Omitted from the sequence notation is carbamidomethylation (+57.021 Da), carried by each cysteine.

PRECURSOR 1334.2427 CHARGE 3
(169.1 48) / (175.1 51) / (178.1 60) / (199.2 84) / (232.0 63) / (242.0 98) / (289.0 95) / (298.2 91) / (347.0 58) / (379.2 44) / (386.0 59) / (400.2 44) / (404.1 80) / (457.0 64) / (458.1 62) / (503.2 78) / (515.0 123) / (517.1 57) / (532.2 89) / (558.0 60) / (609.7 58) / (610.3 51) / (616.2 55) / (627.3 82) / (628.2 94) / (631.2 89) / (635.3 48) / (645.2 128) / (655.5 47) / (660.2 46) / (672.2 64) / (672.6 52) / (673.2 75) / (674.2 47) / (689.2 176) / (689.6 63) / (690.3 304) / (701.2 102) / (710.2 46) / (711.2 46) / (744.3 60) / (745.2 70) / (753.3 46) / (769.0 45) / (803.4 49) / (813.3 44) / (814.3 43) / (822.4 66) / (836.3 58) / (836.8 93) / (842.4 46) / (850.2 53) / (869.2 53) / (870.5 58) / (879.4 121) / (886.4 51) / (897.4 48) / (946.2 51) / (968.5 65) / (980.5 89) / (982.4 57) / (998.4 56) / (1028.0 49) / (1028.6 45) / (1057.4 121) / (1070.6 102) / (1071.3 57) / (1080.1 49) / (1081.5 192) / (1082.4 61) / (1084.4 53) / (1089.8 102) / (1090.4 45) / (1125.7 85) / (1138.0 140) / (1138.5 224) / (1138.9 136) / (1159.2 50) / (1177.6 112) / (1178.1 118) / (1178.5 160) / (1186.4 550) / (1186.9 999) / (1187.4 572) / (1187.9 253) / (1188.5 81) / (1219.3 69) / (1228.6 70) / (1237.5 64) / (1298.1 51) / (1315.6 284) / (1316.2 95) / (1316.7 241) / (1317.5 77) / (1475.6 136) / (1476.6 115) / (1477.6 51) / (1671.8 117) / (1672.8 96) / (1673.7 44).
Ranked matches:
1. IQCQDVLECADPVTPPGECCPVCPHTTGGGNTNFGR [0.98]
Elemental formula: C163H254N50O58S5; Monoisotopic mass: 3999.7067 Da; Precursor error: -0.1 ppm; Explained intensity: 35%; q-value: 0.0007; Order taken from the database: I1-Q2, C3-D5, L7-T14, G17-C20, P21-V22, P24-H25, G29-N33, F34-G35
Matched peaks:
mz,ion
175.1,y1 +R
379.2,y3 +FG
822.4,y8
879.4,y9 +G
980.5,y10 +T
1081.5,y11 +T
1315.6,y13 +PH
1475.6,y14 +C
1671.8,y16 +PV
836.3,y16 2+
1089.8,y20 2+
1138.0,y21 2+ +P
1186.9,y22 2+ +P
242.0,b2 +IQ
645.2,b5 +CQD
744.3,b6 +V
690.3,y6-H2O
1177.6,y22-H2O 2+
627.3,b5-H2O
628.2,b5-NH3
968.5,b8-H2O
1082.4,y11 isotope
1476.6,y14 isotope
1672.8,y16 isotope

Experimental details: Digested with trypsin. How were the ions fragmented? By HCD. Fragment m/z values are accurate only to about 0.5.